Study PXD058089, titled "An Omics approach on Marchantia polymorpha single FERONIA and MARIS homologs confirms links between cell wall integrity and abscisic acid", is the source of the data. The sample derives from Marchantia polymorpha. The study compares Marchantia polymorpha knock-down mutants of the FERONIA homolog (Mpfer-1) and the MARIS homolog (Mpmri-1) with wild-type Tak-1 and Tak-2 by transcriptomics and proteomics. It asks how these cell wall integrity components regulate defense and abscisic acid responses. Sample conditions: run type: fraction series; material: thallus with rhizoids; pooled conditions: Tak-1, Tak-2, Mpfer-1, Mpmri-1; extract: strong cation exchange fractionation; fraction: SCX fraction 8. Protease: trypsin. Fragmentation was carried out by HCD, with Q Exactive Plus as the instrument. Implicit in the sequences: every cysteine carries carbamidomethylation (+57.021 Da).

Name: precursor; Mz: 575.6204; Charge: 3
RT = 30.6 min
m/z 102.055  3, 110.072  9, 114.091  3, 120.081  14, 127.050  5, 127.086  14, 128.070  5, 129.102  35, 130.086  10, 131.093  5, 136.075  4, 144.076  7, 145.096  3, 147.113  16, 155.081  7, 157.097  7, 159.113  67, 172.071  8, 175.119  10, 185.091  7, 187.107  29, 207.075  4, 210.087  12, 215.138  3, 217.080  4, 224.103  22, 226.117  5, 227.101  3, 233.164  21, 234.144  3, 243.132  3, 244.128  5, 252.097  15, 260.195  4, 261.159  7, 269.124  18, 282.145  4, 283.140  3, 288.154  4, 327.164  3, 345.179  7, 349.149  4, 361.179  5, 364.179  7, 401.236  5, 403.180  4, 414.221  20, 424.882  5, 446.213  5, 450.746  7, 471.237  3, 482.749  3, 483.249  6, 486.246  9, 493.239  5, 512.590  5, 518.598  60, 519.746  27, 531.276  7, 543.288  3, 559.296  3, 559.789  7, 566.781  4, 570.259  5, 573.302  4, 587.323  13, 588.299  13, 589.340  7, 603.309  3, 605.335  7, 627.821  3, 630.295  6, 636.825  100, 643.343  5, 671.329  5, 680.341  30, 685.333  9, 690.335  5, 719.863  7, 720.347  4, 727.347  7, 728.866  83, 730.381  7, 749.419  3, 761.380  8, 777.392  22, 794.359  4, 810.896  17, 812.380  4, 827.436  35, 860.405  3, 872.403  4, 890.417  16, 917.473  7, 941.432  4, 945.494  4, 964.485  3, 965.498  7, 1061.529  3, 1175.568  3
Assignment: NGPPSPGGPHPSSQGPVR (prob. 99%)
PTMs: none | Molecular formula: C73H113N25O24 | Calculated mass: 1723.8390 Da | Mass error: +0.2 ppm | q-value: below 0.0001 | Stretches of unproven order: N1-G2, S13-V17
What each peak is: y13++ at 636.825 | y15++ at 728.866 | y16+++ at 518.598 | y8 at 827.436 | y14++ at 680.341 | y16++ at 777.392 | y8++ at 414.221 | b3 at 269.124 | b3-NH3 at 252.097 | y12++ at 588.299 | y1 at 175.119 | immonium H at 110.072 | y15+++ at 486.246 | b2 at 172.071 | y10++ at 531.276 | y15-H2O++ at 719.863 | a2 at 144.076 | y7 at 730.381 | y11++ at 559.789 | internal-PGGPH at 446.213 | internal-PPSPGG at 493.239 | y14-H2O++ at 671.329 | y6 at 643.343 | y15-NH3++ at 720.347 | b4-NH3 at 349.149 | internal-PPS at 282.145 | y9 at 964.485 | y9++ at 482.749 | internal-QGP at 283.140 | y13-H2O++ at 627.821